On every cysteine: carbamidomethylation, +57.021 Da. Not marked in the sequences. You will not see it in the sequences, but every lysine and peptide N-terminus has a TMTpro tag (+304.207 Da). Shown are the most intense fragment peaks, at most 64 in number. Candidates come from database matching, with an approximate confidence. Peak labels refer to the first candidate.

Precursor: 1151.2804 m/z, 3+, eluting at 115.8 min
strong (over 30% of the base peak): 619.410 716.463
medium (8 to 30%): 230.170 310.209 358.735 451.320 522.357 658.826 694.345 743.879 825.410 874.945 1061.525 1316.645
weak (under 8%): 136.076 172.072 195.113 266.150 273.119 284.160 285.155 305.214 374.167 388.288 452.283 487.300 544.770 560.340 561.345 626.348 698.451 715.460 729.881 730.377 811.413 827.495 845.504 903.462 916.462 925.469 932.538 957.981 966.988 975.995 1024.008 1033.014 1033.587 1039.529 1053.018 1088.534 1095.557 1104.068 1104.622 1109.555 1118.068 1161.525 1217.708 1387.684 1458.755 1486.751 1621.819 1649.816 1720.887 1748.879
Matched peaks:
ion	m/z
y_4	716.463
y_3	619.410
b_11²⁺	825.410
b_10²⁺	743.879
b_8²⁺	658.826
y_1	451.320
y_4²⁺	358.735
b_16²⁺	1061.525
b_12²⁺	874.945
b_9²⁺	694.345
b_8	1316.645
y_3²⁺	310.209
y_2	522.357
b_10	1486.751
b_13²⁺	925.469
immonium Y	136.076
b_3	730.377
b_6	1088.534
b_13-H2O²⁺	916.462
y_5-H2O	827.495
tag ion	305.214
y_6	932.538
b_15²⁺	1033.014
b_11	1649.816
b_6²⁺	544.770
y_7	1033.587
b_14-H2O²⁺	966.988
a_10	1458.755
b_16-NH3²⁺	1053.018
b_9	1387.684
y_8	1104.622
internal TNG	273.119
b_1	452.283
b_12	1748.879
y_5	845.504
y_9	1217.708
internal TTNG	374.167
a_11	1621.819
a_12	1720.887
b_17²⁺	1118.068
internal NGI	285.155
b_15-H2O²⁺	1024.008
b_17-NH3²⁺	1109.555
internal PPA	266.150
b_14²⁺	975.995
internal NG	172.072
internal PP	195.113
y_4-H2O	698.451
Peptide: FYDRSDIDAVYVTTNGIIATSEPPAK
Assignment confidence: confident, 99%
Modifications: only the fixed ones | Formula: C143[13C]14H245N33[15N]4O49 | Monoisotopic mass: 3450.8168 Da | Precursor mass error: +0.7 ppm | Source protein: Nidogen-1 (NID1, P14543) | Taxon: Homo sapiens | Neutral mass: 3450.819 Da

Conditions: This sample is of Homo sapiens origin. Peptides were generated by digestion with trypsin. MS/MS on Orbitrap Exploris 480, fragmentation by HCD.